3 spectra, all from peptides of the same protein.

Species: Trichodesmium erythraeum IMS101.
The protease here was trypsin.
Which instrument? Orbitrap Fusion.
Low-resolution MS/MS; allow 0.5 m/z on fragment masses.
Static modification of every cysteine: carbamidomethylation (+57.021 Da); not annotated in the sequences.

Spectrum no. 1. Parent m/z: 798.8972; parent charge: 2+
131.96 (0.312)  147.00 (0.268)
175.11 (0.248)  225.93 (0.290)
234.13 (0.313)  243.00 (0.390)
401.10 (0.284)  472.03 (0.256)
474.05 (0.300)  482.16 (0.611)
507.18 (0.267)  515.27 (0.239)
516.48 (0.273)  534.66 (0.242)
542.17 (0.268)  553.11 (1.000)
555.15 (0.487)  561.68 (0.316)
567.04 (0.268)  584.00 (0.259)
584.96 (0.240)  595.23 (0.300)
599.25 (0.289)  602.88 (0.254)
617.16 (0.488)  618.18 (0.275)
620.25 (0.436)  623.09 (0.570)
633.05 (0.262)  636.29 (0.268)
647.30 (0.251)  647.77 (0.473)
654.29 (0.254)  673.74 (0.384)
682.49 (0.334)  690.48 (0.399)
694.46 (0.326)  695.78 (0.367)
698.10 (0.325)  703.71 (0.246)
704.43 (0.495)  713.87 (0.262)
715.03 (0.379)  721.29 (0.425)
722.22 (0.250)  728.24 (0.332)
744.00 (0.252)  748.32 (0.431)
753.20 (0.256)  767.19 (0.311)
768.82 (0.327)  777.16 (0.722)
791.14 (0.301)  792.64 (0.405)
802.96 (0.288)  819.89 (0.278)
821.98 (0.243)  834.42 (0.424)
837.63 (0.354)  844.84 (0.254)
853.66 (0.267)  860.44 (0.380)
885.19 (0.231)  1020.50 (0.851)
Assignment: NQNGYGEITITATSK
Match probability: 0.99
Not ruled out: nothing close
Peak assignments: y1 (147.00), b2-NH3 (225.93), y2 (234.13), b2 (243.00), y9^2 (482.16), y5 (507.18), b6-NH3 (617.16), y6 (620.25), y7 (721.29), y7 M+1 (722.22), y8 (834.42), y10 (1020.50)

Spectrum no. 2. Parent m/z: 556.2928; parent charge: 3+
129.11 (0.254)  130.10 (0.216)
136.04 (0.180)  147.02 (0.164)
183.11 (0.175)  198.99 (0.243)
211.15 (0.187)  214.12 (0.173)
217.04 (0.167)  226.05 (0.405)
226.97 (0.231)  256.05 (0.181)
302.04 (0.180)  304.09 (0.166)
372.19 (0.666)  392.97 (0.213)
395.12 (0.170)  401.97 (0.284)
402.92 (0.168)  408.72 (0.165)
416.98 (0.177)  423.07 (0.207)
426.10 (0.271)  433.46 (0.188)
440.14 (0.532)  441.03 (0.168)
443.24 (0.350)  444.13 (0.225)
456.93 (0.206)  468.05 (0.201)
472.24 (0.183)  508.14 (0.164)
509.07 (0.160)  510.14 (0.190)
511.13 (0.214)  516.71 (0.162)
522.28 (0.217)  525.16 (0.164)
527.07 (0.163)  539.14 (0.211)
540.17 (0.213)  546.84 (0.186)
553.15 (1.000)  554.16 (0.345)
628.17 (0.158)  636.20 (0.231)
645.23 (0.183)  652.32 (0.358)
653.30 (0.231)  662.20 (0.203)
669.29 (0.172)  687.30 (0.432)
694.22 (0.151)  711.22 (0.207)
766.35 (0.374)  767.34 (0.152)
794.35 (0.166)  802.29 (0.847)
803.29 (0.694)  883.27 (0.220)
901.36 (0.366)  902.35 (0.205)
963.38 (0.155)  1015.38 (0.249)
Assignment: LPIDNVNVDEDAPKK
Match probability: 0.99
Not ruled out: nothing close
Peak assignments: y1 (147.02), a2 (183.11), b2 (211.15), y3 (372.19), y7^2 (401.97), b8^2 (433.46), y4 (443.24), y9^2 (508.14), b5 (553.15), b5 M+1 (554.16), b6 (652.32), y6-H2O (669.29), y6 (687.30), b7 (766.35), b7 M+1 (767.34), y7 (802.29), y8 (901.36), y8 M+1 (902.35), y9 (1015.38)

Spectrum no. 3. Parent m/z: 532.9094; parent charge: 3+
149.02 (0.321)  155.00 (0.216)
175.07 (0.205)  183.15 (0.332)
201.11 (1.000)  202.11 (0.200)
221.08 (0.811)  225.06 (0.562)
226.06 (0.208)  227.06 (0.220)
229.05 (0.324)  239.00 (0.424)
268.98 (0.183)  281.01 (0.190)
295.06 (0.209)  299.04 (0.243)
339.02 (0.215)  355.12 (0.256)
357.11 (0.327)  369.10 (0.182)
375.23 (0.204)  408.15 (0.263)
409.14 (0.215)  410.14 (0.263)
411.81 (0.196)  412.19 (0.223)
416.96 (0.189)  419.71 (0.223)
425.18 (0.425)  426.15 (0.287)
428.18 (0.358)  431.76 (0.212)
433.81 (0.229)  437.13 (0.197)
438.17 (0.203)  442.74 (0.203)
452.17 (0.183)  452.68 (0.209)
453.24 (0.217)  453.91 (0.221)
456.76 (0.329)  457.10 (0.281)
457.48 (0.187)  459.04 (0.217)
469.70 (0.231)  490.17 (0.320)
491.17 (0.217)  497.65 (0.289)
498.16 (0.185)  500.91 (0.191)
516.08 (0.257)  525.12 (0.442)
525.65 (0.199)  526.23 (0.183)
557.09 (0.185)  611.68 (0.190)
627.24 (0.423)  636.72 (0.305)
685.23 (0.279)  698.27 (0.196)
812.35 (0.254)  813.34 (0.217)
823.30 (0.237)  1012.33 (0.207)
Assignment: IDPGSDAENAHDLDK
Match probability: 0.99
Not ruled out: nothing close
Peak assignments: a2 (201.11), b2 (229.05), y3 (375.23), b5-H2O (452.17), y13^3 (457.10), y4 (490.17), b12^2 (611.68), y5 (627.24), y12^2 (636.72), y13^2 (685.23), y6 (698.27), y7 (812.35), y9 (1012.33)

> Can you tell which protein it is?
Peptidase-like (Tery_2814, Q110T4).